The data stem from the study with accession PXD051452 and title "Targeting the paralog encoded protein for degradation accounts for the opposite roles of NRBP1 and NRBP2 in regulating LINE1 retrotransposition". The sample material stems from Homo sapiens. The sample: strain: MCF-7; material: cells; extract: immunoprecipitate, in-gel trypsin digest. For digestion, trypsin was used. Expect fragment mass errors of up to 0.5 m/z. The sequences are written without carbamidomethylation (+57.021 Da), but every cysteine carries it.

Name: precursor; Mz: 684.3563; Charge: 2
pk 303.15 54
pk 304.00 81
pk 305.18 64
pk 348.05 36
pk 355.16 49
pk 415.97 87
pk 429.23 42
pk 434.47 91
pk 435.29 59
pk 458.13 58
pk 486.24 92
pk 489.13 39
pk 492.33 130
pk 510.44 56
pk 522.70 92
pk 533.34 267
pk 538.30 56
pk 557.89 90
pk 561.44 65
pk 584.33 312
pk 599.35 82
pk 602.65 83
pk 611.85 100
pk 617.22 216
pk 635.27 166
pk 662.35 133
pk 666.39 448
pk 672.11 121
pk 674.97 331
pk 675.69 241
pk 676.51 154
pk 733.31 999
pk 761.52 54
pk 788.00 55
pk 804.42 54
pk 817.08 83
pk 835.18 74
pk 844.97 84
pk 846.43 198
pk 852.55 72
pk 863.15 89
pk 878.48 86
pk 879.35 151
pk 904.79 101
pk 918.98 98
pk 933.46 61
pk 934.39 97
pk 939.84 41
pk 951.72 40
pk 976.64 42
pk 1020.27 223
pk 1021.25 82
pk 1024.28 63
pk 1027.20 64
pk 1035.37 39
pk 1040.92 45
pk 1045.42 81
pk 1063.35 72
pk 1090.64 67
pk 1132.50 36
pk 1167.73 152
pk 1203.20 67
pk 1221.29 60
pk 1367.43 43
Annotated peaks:
ion	m/z
y4+	434.47
y5+ +V	533.34
y7+ +GE(+14.02)	733.31
y8+ +I	846.43
y9+ +S	933.46
y11+ +FS	1167.73
y11++	584.33
b3+ +SLF	348.05
b6+ +SSI	635.27
b9+ +GE(+14.02)V	934.39
b10+ +E	1063.35
b6-H2O+	617.22
b10-H2O+	1045.42
b11-H2O+	1132.50
parent-H2O++	674.97
Candidate sequences:
- SLFSSIGE(+14.02)VESAK, probability 0.85
Mods: methylation on E8; Formula: C60H98N14O22; Theoretical neutral mass: 1366.6980 Da; Explained intensity: 42%; Cleavages seen: 8 of 12; Observed mass: 1366.698 Da; Order not fixed by the main ion series: S1-L2, G7-E8, S11-K13